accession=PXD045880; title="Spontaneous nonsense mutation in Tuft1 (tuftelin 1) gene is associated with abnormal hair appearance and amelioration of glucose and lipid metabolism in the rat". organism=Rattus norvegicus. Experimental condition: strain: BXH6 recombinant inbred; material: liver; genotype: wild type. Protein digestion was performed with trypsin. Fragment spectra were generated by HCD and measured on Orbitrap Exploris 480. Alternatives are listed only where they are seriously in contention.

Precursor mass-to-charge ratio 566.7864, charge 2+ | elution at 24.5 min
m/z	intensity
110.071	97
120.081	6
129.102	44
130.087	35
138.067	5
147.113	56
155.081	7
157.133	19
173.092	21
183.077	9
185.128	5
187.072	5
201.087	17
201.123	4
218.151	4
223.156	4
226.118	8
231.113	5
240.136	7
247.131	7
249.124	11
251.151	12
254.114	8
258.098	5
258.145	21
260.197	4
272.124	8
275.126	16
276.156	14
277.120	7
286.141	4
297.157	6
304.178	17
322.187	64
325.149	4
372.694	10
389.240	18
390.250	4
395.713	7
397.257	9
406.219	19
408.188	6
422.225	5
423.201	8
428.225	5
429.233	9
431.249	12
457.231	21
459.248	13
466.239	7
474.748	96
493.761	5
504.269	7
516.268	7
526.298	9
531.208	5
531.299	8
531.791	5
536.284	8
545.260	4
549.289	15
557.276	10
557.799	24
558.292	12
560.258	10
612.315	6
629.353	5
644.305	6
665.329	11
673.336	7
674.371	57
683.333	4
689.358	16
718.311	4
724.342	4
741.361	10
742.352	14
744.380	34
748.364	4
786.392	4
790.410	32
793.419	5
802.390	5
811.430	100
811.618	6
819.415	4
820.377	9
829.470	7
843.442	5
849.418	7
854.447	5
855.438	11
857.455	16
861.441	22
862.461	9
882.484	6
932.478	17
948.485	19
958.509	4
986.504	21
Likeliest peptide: EAAATYEHIK
Reliability: 99%
Elemental formula: C50H77N13O17 | Monoisotopic mass: 1131.5560 Da | Backbone bonds with an ion: 8 of 9 | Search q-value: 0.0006 | Organism: Rattus norvegicus | Measured neutral mass: 1131.558 Da | Order not fixed by the main ion series: E1-A2
Assigned peaks: {"110.07": "imm(H)", "129.10": "y1-H2O", "130.09": "y1-NH3", "147.11": "y1", "173.09": "a2", "183.08": "b2-H2O", "201.09": "b2", "254.11": "b3-H2O", "260.20": "y2", "272.12": "b3", "325.15": "b4-H2O", "395.71": "y6(2+)", "397.26": "y3", "422.23": "y7-H2O(2+)", "526.30": "y4", "689.36": "y5", "718.31": "b7-H2O", "790.41": "y6", "843.44": "y7-H2O", "861.44": "y7", "932.48": "y8", "986.50": "y9-NH3"}